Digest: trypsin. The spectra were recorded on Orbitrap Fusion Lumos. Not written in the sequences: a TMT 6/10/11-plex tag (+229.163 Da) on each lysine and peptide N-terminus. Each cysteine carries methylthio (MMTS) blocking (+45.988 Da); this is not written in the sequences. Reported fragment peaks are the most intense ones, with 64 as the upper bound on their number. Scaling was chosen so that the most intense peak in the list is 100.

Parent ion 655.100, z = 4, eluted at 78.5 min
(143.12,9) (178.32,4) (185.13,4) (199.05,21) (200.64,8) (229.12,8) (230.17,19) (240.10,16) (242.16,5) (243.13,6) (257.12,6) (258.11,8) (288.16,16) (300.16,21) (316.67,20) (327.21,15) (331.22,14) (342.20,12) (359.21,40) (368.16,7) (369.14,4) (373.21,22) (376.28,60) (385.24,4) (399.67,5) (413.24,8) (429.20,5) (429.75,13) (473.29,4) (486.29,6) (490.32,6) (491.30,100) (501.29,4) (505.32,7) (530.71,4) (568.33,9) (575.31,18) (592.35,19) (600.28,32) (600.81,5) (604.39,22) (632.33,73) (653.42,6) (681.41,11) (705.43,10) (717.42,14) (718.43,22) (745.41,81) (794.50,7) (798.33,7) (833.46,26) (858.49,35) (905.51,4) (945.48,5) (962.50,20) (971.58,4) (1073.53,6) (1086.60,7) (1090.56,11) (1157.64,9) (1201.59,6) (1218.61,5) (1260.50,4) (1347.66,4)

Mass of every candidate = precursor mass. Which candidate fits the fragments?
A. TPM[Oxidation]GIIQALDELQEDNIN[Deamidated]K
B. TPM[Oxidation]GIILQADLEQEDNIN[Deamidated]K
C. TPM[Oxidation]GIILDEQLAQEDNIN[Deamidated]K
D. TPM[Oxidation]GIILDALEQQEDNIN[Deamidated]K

D, sequence TPM[Oxidation]GIILDALEQQEDNIN[Deamidated]K. The matched b and y ions number 12 for A, 13 for B, 14 for C and 17 for D.

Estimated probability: 95%
Assignments:
376.28: y1+ +K
491.30: y2+ +N[Deamidated]
604.39: y3+ +I
718.43: y4+ +N
833.46: y5+ +D
962.50: y6+ +E
1090.56: y7+ +Q
1218.61: y8+ +Q
1347.66: y9+ +E
331.22: b1+ +T
575.31: b3+ +PM[Oxidation]
632.33: b4+ +G
745.41: b5+ +I
858.49: b6+ +I
971.58: b7+ +L
1086.60: b8+ +D
1157.64: b9+ +A
473.29: y2-H2O+
945.48: y6-NH3+
1073.53: y7-NH3+
1201.59: y8-NH3+
600.81: y8-H2O++
568.33: b4-CH4SO+
681.41: b5-CH4SO+
794.50: b6-CH4SO+
717.42: a5+
185.13: int. AL
229.12: int. LD
240.10: int. EQ-H2O
243.13: int. LE
257.12: int. QQ
258.11: int. EQ
300.16: int. LDA
342.20: int. ILD
413.24: int. ILDA
429.20: int. DALE
230.17: tag ion